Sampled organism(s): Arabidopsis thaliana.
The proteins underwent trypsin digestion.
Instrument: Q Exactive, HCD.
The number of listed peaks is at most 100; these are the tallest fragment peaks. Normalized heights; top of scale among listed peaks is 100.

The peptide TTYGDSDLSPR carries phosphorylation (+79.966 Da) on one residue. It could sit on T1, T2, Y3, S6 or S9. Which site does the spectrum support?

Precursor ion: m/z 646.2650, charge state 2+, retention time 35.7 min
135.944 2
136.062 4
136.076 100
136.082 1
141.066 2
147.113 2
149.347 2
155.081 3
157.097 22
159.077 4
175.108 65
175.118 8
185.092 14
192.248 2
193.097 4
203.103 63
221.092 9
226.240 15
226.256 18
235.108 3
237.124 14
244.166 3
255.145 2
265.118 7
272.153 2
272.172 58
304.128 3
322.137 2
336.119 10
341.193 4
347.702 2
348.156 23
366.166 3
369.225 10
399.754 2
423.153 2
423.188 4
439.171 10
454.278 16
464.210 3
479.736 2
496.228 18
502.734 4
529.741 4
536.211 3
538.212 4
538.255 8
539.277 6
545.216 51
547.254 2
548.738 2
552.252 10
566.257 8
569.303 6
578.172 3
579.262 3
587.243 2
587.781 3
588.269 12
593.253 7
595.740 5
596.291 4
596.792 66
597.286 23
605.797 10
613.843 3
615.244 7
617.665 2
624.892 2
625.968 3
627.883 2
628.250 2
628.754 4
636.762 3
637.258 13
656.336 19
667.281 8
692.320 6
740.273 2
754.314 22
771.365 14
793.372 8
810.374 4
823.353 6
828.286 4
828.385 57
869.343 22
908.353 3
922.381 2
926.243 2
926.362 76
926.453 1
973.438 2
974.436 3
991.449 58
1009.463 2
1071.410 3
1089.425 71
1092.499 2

Localized to S9: TTYGDSDLS[+79.9663]PR. Looking at y3 at 439.171, y4 at 552.252 and y5 at 667.281, the match is with S9, not with S6. Modification at S9 explains y6 at 754.314, y7 at 869.343 and y8 at 926.362; modification at Y3 does not. On the basis of b2 at 203.103, y8 at 926.362 and y9 at 1089.425, the site that fits is S9, not T2.

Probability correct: 99%
Matched peaks:
y1: 175.118
y2: 272.172
y3: 439.171
y4: 552.252
y5: 667.281
y6: 754.314
y7: 869.343
y8: 926.362
y9: 1089.425
y9++: 545.216
y10++: 595.740
b2: 203.103
b3: 366.166
b4: 423.188
b5: 538.212
b7: 740.273
y2-NH3: 255.145
y3-H3PO4: 341.193
y4-H3PO4: 454.278
y5-H3PO4: 569.303
y6-H3PO4: 656.336
y7-H3PO4: 771.365
y8-H3PO4: 828.385
y8-H2O: 908.353
y9-H3PO4: 991.449
y9-H2O: 1071.410
y9-H3PO4++: 496.228
y9-H2O++: 536.211
y10-H3PO4: 1092.499
b2-H2O: 185.092
b3-H2O: 348.156
b9-H3PO4: 922.381
a2: 175.108
precursor-H2O++: 637.258
internal YG-CO: 193.097
internal YG: 221.092
internal TY-CO: 237.124
internal TY: 265.118
internal TYG-H2O: 304.128
internal TYG: 322.137
internal YGD: 336.119
internal YGDS: 423.153
Imm-Y: 136.076